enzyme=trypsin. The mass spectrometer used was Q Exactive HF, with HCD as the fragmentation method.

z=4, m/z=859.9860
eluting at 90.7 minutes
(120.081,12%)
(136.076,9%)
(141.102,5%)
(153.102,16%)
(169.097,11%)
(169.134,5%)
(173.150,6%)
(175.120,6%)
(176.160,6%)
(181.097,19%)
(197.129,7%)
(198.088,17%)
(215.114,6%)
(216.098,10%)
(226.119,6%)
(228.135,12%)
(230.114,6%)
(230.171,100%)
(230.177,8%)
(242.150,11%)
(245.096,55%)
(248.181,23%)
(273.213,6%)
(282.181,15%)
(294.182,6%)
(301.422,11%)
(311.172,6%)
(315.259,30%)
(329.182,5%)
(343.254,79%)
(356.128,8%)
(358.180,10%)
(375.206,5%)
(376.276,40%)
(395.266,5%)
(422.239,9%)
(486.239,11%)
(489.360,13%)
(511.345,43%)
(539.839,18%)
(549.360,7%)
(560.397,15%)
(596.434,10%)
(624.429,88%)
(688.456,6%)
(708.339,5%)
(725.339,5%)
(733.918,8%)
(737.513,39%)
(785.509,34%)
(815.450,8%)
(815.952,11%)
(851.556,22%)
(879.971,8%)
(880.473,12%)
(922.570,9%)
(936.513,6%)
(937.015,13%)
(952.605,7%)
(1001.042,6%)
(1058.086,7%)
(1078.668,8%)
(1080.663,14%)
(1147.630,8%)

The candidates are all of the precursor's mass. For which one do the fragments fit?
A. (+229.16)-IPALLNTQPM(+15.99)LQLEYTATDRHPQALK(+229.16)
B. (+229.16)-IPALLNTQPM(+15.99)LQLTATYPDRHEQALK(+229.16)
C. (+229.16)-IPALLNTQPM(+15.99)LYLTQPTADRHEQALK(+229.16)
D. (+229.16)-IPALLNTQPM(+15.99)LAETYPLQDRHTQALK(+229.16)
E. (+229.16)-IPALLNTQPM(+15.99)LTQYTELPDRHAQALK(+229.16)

(A)
b and y ions with a match: 19 for A, 13 for B, 11 for C, 11 for D and 11 for E.

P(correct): 0.99
Ions assigned:
  376.276 y1
  489.360 y2
  560.397 y3
  688.456 y4
  785.509 y5
  922.570 y6
  1078.668 y7
  539.839 y7 2+
  733.918 y11 2+
  815.450 y12 2+
  879.971 y13 2+
  936.513 y14 2+
  343.254 b1
  511.345 b3
  624.429 b4
  737.513 b5
  851.556 b6
  952.605 b7
  1080.663 b8
  315.259 a1
  596.434 a4
  141.102 int PA-CO
  169.097 int PA
  198.088 int NT-H2O
  216.098 int NT
  226.119 int QP
  228.135 int LN
  230.114 int TQ
  242.150 int LQ
  245.096 int PM(+15.99)
  282.181 int PAL
  311.172 int LNT-H2O
  329.182 int LNT
  358.180 int PM(+15.99)L
  395.266 int PALL
  486.239 int QPM(+15.99)L
  136.076 immonium Y
  230.171 intact tag
  815.952 y12 2+ iso1
  880.473 y13 2+ iso1
  937.015 y14 2+ iso1